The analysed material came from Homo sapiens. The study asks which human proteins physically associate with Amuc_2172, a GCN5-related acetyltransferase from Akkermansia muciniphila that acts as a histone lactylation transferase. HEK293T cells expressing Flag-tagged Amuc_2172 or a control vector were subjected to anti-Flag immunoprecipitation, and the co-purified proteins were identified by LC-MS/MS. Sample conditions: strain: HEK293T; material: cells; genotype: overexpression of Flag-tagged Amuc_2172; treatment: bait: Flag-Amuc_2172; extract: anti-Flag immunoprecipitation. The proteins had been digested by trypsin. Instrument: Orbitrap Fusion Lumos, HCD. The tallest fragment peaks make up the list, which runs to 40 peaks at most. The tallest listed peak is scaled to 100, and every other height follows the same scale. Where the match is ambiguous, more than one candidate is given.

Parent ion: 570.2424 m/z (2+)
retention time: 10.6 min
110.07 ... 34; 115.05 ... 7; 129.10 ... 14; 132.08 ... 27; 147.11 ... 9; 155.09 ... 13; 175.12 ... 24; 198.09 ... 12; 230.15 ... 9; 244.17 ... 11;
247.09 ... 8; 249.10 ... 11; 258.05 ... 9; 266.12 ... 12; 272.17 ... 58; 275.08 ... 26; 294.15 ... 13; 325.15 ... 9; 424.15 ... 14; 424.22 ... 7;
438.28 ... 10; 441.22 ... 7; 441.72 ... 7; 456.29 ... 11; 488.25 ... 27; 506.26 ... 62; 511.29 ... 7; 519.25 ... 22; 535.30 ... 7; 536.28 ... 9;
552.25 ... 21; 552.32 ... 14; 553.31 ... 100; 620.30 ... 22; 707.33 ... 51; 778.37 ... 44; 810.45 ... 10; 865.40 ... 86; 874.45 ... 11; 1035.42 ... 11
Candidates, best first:
1) NC(+57.02)SASTSQER	0.99
Mods: carbamidomethylation on C2; Elemental formula: C41H70N16O20S; Mass error: +2.6 ppm; Backbone bonds with an ion: 6 of 9; Measured neutral mass: 1138.470 Da
Peaks accounted for: 175.12 -> y1; 247.09 -> a2; 258.05 -> b2-NH3; 275.08 -> b2; 519.25 -> y4; 620.30 -> y5; 707.33 -> y6; 778.37 -> y7; 865.40 -> y8